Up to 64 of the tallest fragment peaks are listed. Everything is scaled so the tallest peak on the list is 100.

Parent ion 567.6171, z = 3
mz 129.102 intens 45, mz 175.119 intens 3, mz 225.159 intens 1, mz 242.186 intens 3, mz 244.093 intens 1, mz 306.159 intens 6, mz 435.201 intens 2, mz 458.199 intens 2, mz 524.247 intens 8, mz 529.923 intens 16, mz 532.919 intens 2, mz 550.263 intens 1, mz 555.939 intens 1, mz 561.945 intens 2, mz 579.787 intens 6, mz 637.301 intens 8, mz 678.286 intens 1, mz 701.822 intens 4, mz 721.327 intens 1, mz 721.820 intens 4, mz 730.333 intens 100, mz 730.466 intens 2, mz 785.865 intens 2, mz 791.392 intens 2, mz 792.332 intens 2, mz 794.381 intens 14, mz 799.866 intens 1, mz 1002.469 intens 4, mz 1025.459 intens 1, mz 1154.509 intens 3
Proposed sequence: LKGEDRPINNEEMR, probability 99%
PTMs: none
Chemical formula: C69H117N23O25S
Monoisotopic mass: 1699.8312 Da
Error: -1.0 ppm
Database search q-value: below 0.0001
Precursor neutral mass: 1699.829 Da
Marked peaks: {"175.12": "y_1", "225.16": "b_2-17", "242.19": "b_2", "244.09": "NE internal", "306.16": "y_2", "435.20": "y_3", "458.20": "GEDR internal", "529.92": "y_13(3+)", "561.95": "p-17(3+)", "579.79": "y_9(2+)", "637.30": "y_10(2+)", "678.29": "y_5", "701.82": "y_11(2+)", "721.33": "y_12-18(2+)", "721.82": "y_12-17(2+)", "730.33": "y_12(2+)", "785.87": "y_13-17(2+)", "792.33": "y_6", "794.38": "y_13(2+)", "1002.47": "y_8"}

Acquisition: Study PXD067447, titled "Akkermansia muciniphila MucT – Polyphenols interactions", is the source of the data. Species: Akkermansia muciniphila ATCC BAA-835. Experimental condition: strain: MucT (ATCC BAA-835); material: cells; medium: basal medium; treatment: vehicle control; time: 12 h. Proteins were digested with trypsin. How were the spectra acquired? On Orbitrap Exploris 480, using HCD.